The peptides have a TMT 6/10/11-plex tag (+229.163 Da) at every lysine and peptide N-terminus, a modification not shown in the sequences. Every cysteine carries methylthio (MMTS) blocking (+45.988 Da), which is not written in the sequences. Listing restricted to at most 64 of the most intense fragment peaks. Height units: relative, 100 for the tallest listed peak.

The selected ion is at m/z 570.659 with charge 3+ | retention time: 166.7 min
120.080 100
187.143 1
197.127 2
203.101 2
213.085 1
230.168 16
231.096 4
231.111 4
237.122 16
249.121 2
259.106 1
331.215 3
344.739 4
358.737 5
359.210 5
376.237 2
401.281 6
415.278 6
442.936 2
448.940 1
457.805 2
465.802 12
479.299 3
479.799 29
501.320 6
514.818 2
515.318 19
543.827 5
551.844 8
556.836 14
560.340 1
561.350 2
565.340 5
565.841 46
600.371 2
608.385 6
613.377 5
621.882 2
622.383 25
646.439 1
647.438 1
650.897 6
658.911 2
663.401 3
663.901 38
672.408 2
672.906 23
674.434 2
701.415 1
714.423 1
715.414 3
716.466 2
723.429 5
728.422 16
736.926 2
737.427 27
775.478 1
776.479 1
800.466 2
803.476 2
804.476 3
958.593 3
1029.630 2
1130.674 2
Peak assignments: imm. F = 120.080 | internal-TE-CO = 203.101 | internal-TE-H2O = 213.085 | tag ion = 230.168 | internal-TE = 231.096 | y2 = 237.122 | a1 = 331.215 | b2^2+ = 358.737 | b1 = 359.210 | b3^2+ = 415.278 | b4^2+ = 479.799 | b5^2+ = 515.318 | b6-H2O^2+ = 556.836 | b6^2+ = 565.841 | b7-H2O^2+ = 613.377 | b7^2+ = 622.383 | b8-H2O^2+ = 663.901 | b8^2+ = 672.906 | b2 = 716.466 | b9-H2O^2+ = 728.422 | b9^2+ = 737.427 | b4 = 958.593 | b5 = 1029.630 | b6 = 1130.674
Plausible peptides:
1) EKLEATITEFA, 0.99
PTMs: only the fixed ones
Calculated mass: 1708.9653 Da
Explained intensity: 77%
Bonds covered: 9 of 10
Neutral mass: 1708.955 Da
Order not fixed by the main ion series: F10-A11

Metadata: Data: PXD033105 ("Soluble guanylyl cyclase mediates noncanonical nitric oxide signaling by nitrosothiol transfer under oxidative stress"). The study's record names Mus musculus and Rattus norvegicus. The digesting enzyme was trypsin. Data were collected on Q Exactive HF.